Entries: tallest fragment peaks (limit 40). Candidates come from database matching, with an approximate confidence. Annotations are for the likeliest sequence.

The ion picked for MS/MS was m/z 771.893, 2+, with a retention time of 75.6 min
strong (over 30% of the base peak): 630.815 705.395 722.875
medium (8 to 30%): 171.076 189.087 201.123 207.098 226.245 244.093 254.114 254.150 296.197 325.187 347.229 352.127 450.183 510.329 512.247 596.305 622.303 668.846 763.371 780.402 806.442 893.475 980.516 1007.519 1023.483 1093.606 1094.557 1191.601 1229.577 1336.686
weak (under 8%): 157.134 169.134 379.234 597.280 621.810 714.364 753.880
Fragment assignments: 207.098 [y2 +ST], 450.183 [y4 +NE], 1229.577 [y11], 201.123 [b2 +LS], 510.329 [b5 +LPV], 980.516 [b9], 1093.606 [b10 +I], 1336.686 [b12 +NE], 189.087 [y2-H2O], 296.197 [b3-H2O], 763.371 [parent-NH3(2+)], 325.187 [PVQ internal]
Proposed peptide: LSLPVQNNNINEST (highly likely)
PTMs: none
Molecular formula: C64H107N19O25
Cleavages seen: 6 of 13
Measured neutral mass: 1541.771 Da

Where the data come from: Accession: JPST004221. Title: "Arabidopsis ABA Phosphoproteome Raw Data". The biological material was derived from Arabidopsis thaliana. Protein cleavage by trypsin. Fragmentation by HCD; spectra measured on Q Exactive.